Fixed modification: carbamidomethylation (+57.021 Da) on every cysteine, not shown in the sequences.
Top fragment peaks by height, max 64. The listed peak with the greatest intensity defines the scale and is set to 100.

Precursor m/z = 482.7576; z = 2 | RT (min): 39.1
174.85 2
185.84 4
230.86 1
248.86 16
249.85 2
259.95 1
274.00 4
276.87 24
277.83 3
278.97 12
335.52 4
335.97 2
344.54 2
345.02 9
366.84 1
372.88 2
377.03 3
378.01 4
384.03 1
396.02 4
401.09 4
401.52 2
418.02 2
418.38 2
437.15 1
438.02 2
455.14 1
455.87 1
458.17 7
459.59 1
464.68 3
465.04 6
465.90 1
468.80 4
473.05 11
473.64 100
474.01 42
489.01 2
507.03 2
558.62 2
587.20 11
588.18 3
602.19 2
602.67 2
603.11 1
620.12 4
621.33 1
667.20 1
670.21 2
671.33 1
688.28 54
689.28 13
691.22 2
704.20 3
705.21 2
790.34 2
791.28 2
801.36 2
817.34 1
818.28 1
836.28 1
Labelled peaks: 274.00 -> y2; 345.02 -> y3; 458.17 -> y4; 587.20 -> y5; 688.28 -> y6; 276.87 -> b2; 378.01 -> b3; 507.03 -> b4; 620.12 -> b5; 670.21 -> y6-H2O; 489.01 -> b4-H2O; 602.19 -> b5-H2O; 248.86 -> a2; 473.64 -> precursor-H2O^2+; 588.18 -> y5 isotope; 689.28 -> y6 isotope
ID: FETEIAVR
How sure: 0.99
Not ruled out: none close
Modifications: none; Formula: C43H69N11O14; Calculated mass: 963.5025 Da; Mass error: -2.0 ppm; Matched intensity: 63%; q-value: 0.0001; Measured neutral mass: 963.501 Da

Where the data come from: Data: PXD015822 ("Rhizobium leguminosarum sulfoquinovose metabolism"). Material from Rhizobium cf. leguminosarum was analysed. Experimental condition: material: whole cell lysate; treatment: sulfoquinovose. Protein digestion was performed with trypsin. Measured on LTQ Orbitrap Elite (CID). Fragment masses are of low resolution, good to about 0.5 m/z.